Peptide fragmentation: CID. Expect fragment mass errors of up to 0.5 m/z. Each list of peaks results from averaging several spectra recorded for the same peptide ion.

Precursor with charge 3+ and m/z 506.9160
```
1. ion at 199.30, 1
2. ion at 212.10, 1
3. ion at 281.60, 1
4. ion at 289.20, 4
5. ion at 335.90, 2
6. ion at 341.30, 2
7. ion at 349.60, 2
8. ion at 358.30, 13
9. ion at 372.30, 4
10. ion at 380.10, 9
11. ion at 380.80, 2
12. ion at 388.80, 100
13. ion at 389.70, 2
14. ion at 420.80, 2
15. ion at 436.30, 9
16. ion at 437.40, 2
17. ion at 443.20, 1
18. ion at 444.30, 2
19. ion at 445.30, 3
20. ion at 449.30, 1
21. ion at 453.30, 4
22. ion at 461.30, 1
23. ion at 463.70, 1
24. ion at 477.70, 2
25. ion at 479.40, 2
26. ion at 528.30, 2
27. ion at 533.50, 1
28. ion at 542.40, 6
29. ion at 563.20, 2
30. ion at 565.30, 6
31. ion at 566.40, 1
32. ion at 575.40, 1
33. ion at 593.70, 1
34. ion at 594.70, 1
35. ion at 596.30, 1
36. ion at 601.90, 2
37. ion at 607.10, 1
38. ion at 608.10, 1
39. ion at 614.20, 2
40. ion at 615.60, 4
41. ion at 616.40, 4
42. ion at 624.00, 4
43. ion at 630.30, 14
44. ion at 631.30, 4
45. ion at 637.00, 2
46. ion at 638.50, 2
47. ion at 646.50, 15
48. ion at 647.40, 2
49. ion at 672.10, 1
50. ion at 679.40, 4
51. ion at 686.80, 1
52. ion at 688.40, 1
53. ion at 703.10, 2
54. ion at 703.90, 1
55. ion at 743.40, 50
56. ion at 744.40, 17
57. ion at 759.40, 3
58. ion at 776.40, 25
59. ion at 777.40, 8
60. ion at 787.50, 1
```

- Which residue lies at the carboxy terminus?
  Arginine, written R.

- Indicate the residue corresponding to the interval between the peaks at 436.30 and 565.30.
  The gap amounts to 129.00; the matching residue is glutamate (E) at residue mass 129.04.

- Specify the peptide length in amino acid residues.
  It has 13 residues.

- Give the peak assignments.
  388.80 y7 2+
743.40 b6
776.40 y7
744.40 b6 M+1
630.30 b5
436.30 y4
380.10 y7-H2O 2+ or y7-NH3 2+
777.40 y7 M+1
542.40 b9 2+
565.30 y5
289.20 y3
679.40 y6
372.30 b6 2+
445.30 y8 2+
759.40 y7-NH3
437.40 y4 M+1
566.40 y5 M+1

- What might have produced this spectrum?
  {"KEGEWIPNEFGGR": "99%"}

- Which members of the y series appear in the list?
  y3, y4, y5, y6, y7 and y8.

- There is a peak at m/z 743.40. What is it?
  The ion observed at m/z 743.40 is b6. It represents the first 6 residues (KEGEWI), charge 1+.